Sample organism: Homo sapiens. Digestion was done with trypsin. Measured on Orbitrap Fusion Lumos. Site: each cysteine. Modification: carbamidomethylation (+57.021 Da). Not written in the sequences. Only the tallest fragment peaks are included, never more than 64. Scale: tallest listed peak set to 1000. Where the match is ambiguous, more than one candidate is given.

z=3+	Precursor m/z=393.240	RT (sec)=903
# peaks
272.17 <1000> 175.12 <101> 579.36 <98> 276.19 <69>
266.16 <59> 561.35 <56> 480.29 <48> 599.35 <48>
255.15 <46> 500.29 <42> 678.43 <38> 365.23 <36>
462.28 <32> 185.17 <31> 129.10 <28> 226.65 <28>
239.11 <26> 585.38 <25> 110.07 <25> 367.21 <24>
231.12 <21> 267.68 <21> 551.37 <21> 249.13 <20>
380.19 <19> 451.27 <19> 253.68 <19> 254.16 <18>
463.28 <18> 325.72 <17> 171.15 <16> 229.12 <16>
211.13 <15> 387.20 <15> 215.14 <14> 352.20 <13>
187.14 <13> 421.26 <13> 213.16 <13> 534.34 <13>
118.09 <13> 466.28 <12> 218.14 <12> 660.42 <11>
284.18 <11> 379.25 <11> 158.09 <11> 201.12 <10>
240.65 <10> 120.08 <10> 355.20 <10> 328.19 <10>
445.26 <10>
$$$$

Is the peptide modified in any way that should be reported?
No.

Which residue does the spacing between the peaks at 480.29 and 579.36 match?
The gap is 99.07, which matches valine (V), residue mass 99.07.

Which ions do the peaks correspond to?
175.12 -> y1 +R, 272.17 -> y2 +P, 387.20 -> y3 +D, 500.29 -> y4 +L, 599.35 -> y5 +V, 266.16 -> b2 +KH, 367.21 -> b3 +T, 480.29 -> b4 +L, 240.65 -> b4++, 579.36 -> b5 +V, 678.43 -> b6 +V, 158.09 -> y1-NH3, 254.16 -> y2-H2O, 255.15 -> y2-NH3, 249.13 -> b2-NH3, 462.28 -> b4-H2O, 561.35 -> b5-H2O, 660.42 -> b6-H2O, 551.37 -> a5, 185.17 -> LV-CO internal, 187.14 -> TL-CO internal, 201.12 -> LD-CO internal, 213.16 -> LV internal, 215.14 -> TL internal, 229.12 -> LD internal, 239.11 -> HT internal, 328.19 -> VLD internal, 352.20 -> HTL internal, 451.27 -> HTLV internal, 110.07 -> H immonium

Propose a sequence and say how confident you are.
KHTLVVLDPR (confident)

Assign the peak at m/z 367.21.
What appears at m/z 367.21 is b3, namely the first 3 residues (KHT), charge 1+.

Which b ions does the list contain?
b2, b3, b4, b5 and b6.

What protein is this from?
Protein-glutamine gamma-glutamyltransferase 4 (TGM4, P49221), residues 72 to 81.